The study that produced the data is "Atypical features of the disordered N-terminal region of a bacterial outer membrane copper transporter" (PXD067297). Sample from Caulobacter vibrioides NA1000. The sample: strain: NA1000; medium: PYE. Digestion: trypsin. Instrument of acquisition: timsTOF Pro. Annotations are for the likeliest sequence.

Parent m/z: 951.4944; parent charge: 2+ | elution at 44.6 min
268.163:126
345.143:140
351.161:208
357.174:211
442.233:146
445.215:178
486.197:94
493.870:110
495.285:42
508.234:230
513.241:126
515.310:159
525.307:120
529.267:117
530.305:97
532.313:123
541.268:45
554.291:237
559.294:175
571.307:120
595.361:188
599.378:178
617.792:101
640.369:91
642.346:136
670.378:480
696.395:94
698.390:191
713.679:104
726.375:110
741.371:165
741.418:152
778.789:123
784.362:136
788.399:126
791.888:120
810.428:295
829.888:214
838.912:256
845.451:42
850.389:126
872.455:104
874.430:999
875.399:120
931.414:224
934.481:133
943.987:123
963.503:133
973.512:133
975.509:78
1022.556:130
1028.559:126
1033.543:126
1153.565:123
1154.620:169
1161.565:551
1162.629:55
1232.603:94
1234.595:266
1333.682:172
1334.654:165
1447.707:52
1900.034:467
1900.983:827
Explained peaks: 345.14 internal TEN, 554.29 b_5-NH3, 571.31 b_5, 670.38 b_6, 741.42 b_7, 829.89 y_16-NH3++, 872.46 b_8, 874.43 y_8, 973.51 y_9, 1028.56 b_10, 1161.57 y_11, 1232.60 y_12
Potential peptides:
  ILTENVAMGVPMDAALEK (confidence 0.90)
Elemental formula: C82H140N20O27S2
Calculated mass: 1900.9638 Da
Matched intensity: 29%
Bond coverage: 6 of 17
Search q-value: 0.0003
Organism: Caulobacter vibrioides
Neutral mass: 1900.974 Da
Order not fixed by the main ion series: I1-N5, P11-K18